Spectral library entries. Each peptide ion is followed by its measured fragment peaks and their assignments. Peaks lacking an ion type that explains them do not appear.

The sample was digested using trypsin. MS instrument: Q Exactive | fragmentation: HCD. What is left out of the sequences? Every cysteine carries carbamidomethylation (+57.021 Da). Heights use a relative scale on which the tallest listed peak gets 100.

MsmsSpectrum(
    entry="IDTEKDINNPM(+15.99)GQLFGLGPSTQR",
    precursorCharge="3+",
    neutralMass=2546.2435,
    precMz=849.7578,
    data={175.119: (15, "y1"), 186.088: (6, "int(GQ)"), 201.124: (6, "a2"), 203.103: (6, "int(TE-CO)"), 229.118: (8, "b2"), 231.097: (8, "int(TE)"), 245.095: (10, "int(PM(+15.99))"), 294.658: (5, "y5++"), 303.178: (4, "y2"), 430.175: (23, "int(PM(+15.99)GQ)"), 459.212: (5, "b4"), 474.220: (9, "int(DTEK)"), 522.256: (5, "b9++"), 543.259: (8, "int(PM(+15.99)GQL)"), 588.311: (40, "y5"), 602.328: (7, "y11++"), 645.332: (97, "y6"), 702.333: (9, "b6"), 727.835: (5, "b13-H2O++"), 728.328: (14, "b13-NH3++"), 736.840: (14, "b13++"), 752.882: (40, "y14++"), 758.417: (22, "y7"), 784.869: (5, "b14-NH3++"), 785.377: (7, "b14-NH3++ 13C"), 793.382: (15, "b14++"), 798.387: (6, "b7-NH3"), 815.436: (100, "y8"), 844.080: (5, "precursor-NH3+++"), 858.404: (5, "b15-NH3++"), 895.418: (5, "b16++"), 929.458: (13, "b8"), 962.507: (87, "y9"), 1025.498: (5, "b9-H2O"), 1026.475: (16, "b9-NH3"), 1043.501: (40, "b9"), 1075.593: (30, "y10"), 1109.555: (6, "y20++"), 1160.073: (6, "y21++"), 1260.670: (21, "y12"), 1472.666: (4, "b13")}
)
P(correct): 0.99

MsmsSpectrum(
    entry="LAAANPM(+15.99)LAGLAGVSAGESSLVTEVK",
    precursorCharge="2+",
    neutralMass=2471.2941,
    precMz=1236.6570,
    data={185.129: (8, "b2"), 245.096: (15, "int(PM(+15.99))"), 246.181: (10, "y2"), 256.166: (11, "b3"), 327.203: (11, "b4"), 358.179: (17, "int(PM(+15.99)L)"), 424.219: (13, "b5-NH3"), 429.218: (18, "int(PM(+15.99)LA)"), 441.247: (20, "b5"), 476.272: (35, "y4"), 575.342: (17, "y5"), 668.306: (24, "b7-NH3"), 671.397: (9, "y6-NH3"), 685.337: (20, "b7"), 781.392: (15, "b8-NH3"), 798.419: (35, "b8"), 852.433: (13, "b9-NH3"), 862.490: (18, "y8"), 869.453: (46, "b9"), 909.454: (8, "b10-NH3"), 926.479: (20, "b10"), 984.542: (12, "y21-CH4SO++"), 1016.538: (84, "y21++"), 1031.524: (10, "y10-NH3"), 1039.562: (23, "b11"), 1048.556: (29, "y10"), 1110.597: (24, "b12"), 1119.588: (24, "y11"), 1204.656: (10, "precursor-CH4SO++"), 1206.623: (78, "y12"), 1266.682: (15, "b14"), 1305.692: (17, "y13"), 1362.714: (87, "y14"), 1433.752: (80, "y15"), 1546.832: (21, "y16"), 1603.857: (100, "y17"), 1674.895: (56, "y18"), 1787.981: (18, "y19"), 1968.069: (10, "y21-CH4SO"), 2032.077: (38, "y21")}
)
P(correct): 0.99